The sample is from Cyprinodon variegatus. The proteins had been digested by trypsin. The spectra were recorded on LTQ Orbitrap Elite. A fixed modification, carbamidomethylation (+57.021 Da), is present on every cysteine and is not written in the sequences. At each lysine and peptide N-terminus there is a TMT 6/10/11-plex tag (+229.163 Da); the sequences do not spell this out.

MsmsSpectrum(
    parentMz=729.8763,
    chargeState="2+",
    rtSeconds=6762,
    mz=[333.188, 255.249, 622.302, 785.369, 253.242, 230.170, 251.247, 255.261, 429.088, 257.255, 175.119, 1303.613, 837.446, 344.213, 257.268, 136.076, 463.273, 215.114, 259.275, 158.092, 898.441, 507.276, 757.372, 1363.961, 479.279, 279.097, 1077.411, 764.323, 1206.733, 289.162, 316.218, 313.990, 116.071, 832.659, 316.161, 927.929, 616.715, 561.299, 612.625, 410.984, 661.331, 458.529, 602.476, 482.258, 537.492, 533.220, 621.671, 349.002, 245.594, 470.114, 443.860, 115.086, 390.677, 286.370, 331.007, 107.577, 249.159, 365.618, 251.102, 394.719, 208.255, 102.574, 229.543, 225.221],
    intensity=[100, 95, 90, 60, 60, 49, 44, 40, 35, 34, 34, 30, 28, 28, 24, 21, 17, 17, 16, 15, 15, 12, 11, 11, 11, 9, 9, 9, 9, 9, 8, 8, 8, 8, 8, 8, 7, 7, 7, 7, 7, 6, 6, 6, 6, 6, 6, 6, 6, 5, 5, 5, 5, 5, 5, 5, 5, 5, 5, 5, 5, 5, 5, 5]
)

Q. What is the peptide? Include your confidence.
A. NYDYILDTGR
Confidence in the match: almost certain
Other possibilities: n/a

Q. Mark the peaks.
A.
136.08  imm Y
158.09  y1-NH3
175.12  y1
215.11  y2-NH3
230.17  cleaved tag
316.16  y3-NH3
316.22  a1
333.19  y3
344.21  b1
479.28  a2
507.28  b2
561.30  y5
622.30  b3
757.37  a4
785.37  b4
837.45  y7

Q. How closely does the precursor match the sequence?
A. Error in ppm: +1.8 (calculated m/z 729.8750).